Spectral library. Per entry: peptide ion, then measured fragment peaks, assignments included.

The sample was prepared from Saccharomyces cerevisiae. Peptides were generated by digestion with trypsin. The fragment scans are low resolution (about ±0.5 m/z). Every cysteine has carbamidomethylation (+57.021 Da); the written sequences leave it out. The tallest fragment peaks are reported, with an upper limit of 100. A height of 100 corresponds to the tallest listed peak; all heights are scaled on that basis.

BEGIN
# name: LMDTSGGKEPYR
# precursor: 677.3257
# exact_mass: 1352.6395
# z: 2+
        mz   Relative assignment
================================
    217.18         16       a(2)
    245.17         14       b(2)
    247.12          5
    286.15          6
    303.19          5
    314.20         14
    322.18          7
    330.15         14
    343.20         10
    348.21          8
    360.20         20       b(3)
    375.24         10     y(6)^2
    381.22          5
    399.23          5
    400.17          7
    401.18          5
    403.76         13     y(7)^2
    404.25         10
    416.23          7
    429.22          6
    435.03          5
    435.20          6
    435.28         77       y(3)
    436.28         27 y(3) isotope
    443.23         14   b(4)-H2O
    443.74          5
    446.27          6
    447.27         19     y(8)^2
    447.77          9
    455.27          8
    459.26         10
    461.25          8       b(4)
    462.25          6
    474.26          6
    475.59          6
    497.79         20     y(9)^2
    498.29         31
    503.28         14
    507.80          6
    520.28         18       a(5)
    528.78          5
    532.27         10
    537.78          6
    539.29          5
    546.30         18 y(4)-H2O or y(10)-H2O^2
    551.79          5
    555.27          9
    555.30         77    y(10)^2
    555.80         47
    556.30          7
    564.31         14
    564.32         15       y(4)
    565.32         22
    576.69         12
    577.30         17       a(6)
    587.29          7   b(6)-H2O
    606.30          7
    611.82          6
    612.81          9
    620.83         84    y(11)^2
    621.32         43
    621.83         35
    622.83          5
    626.30          6
    646.29          8
    646.84          7
    659.35         13
    659.86          9
    660.36          5
    668.87          8
    669.35         10
    669.37          8
    692.42         13       y(5)
    693.41          5 y(5) isotope
    694.41          6
    749.43         29       y(6)
    750.43          6 y(6) isotope
    750.44         20
    780.33          7
    790.42          9       b(8)
    791.43          6
    806.45        100       y(7)
    807.44          7 y(7) isotope
    807.46         13
    807.52          5
    808.42          6
    893.48         47       y(8)
    894.49         18 y(8) isotope
    919.45          6       b(9)
    920.46         14
    994.53         50       y(9)
    995.52          6 y(9) isotope
    995.54         21
    996.54         13
   1093.54          8
   1109.55         29      y(10)
   1110.56         25 y(10) isotope
   1111.57          7
   1241.62          6
   1242.62          5
END
Probability: 0.99

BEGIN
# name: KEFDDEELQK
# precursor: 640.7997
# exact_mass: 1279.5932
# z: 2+
        mz   Relative assignment
================================
    213.17          7
    214.17         10
    224.15          6
    240.18         27   b(2)-H2O
    258.19         18       b(2)
    275.22         11       y(2)
    284.17         11
    285.17          7
    295.15          8
    343.14          7
    361.24         12
    371.27          6   y(3)-NH3
    374.16          7
    375.17          6
    379.17          6
    388.29         18       y(3)
    405.25         21       b(3)
    406.26         12
    412.19          9
    412.22          7
    425.19          6
    425.25          8
    464.73          7
    482.26          6
    482.29          8
    482.30          7
    482.75          6
    488.24          9
    492.28          6       a(4)
    494.27          8
    496.76          6
    505.28         11
    505.92          5
    507.20          8
    514.28          7
    517.34          7       y(4)
    520.28         16       b(4)
    530.31         11
    538.29          7
    541.26         12
    542.26          7
    546.35          7
    549.30         14
    558.83          8
    582.29          8
    586.33          7
    589.83          6
    613.72         10
    618.23          6
    618.35          8   b(5)-NH3
    631.84         56 prec-H2O^2
    632.33         77
    632.83        100
    633.33         22
    634.40          6
    635.31         12       b(5)
    636.26          9
    644.01          5
    644.17          6
    646.38         39       y(5)
    647.37          7 y(5) isotope
    681.40          7
    702.34         11
    711.26          6
    736.35         10       a(6)
    740.45          6
    741.44          7
    746.32          6   b(6)-H2O
    749.34         11
    750.27          6
    750.33         10
    761.41         32       y(6)
    764.35          9       b(6)
    765.29         16
    765.34         10
    782.32          7
    814.36          6
    837.43          6
    844.37          6
    865.38         10       a(7)
    876.43         14       y(7)
    877.37          7 y(7) isotope
    877.42          8
    879.38          6
    893.32          7
    893.39         38       b(7)
    894.39         15 b(7) isotope
    928.39          6
    988.46         11   b(8)-H2O
    990.45          8
   1006.47         32       b(8)
   1007.47          9 b(8) isotope
   1007.50          6
   1023.49         30       y(8)
   1024.52          8 y(8) isotope
   1135.51          9   y(9)-NH3
   1152.49          6
   1152.53          8       y(9)
   1153.56         11
   1154.51          8
END
Probability: 0.99